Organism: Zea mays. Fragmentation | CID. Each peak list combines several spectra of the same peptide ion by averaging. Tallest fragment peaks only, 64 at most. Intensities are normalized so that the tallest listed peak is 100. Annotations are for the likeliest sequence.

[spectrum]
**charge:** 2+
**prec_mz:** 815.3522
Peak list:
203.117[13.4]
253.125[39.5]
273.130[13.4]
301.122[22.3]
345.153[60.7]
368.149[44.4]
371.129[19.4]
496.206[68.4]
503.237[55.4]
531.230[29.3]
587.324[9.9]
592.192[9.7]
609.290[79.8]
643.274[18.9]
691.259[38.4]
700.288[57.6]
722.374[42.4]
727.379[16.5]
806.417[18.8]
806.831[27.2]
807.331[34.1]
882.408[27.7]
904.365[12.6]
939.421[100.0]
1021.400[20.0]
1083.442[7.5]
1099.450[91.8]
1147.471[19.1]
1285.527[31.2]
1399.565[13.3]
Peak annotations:
- 203.117: a2
- 253.125: y2
- 273.130: int. NW-CO
- 301.122: int. NW
- 345.153: b3
- 368.149: y3
- 496.206: y4
- 503.237: a4
- 531.230: b4
- 609.290: y5
- 643.274: y10++
- 691.259: b5
- 700.288: y11++
- 722.374: y6
- 806.831: precursor-NH3++
- 807.331: precursor-NH3++ 13C
- 882.408: y7
- 939.421: y8
- 1021.400: b8
- 1099.450: y9
- 1285.527: y10
- 1399.565: y11
Candidate: MVNWC[Carbamidomethyl]GC[Carbamidomethyl]IIQDPH (very high, 99%)
Mods: carbamidomethylation on C5 and carbamidomethylation on C7
Intensity explained: 89%
Backbone bonds with an ion: 10 of 12
Stretches of unproven order: M1-V2, P12-H13